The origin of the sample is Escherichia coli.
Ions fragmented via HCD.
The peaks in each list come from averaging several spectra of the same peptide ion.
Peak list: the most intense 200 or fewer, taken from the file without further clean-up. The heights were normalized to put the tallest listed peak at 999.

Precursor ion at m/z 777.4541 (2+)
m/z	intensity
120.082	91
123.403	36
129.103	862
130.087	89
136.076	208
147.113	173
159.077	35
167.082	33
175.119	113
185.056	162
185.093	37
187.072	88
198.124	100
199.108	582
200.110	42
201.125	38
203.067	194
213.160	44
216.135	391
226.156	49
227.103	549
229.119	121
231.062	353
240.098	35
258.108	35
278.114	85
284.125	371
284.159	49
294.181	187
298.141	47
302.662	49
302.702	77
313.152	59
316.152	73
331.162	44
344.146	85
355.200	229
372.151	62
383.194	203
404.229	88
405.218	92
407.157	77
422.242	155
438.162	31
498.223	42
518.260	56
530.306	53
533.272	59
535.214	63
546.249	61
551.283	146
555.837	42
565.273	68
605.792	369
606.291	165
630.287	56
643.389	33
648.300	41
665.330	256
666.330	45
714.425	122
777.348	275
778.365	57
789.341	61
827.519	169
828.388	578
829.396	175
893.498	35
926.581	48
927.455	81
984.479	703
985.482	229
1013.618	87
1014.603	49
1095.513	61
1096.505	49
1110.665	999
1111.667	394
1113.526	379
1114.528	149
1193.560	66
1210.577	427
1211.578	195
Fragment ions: y(1) (175.119), y(4) (530.306), y(5) (643.389), y(6) (714.425), y(7) (827.519), y(8) (926.581), y(9) (1013.618), y(10) (1110.665), y(10)^2 (555.837), b(2) (229.119), b(3) (316.152), b(3)-H2O (298.141), b(7)-H2O^2 (355.200), a(2) (201.125), y(10) iso1 (1111.667)
Best hit: LDSKPSVLALNIQR
Confidence in the match: almost certain
Elemental formula: C68H120N20O21; Protein match: Periplasmic serine endoprotease DegP (degP, P0C0V0); Residues: 451-464; Order not fixed by the main ion series: L1-D2, N11-Q13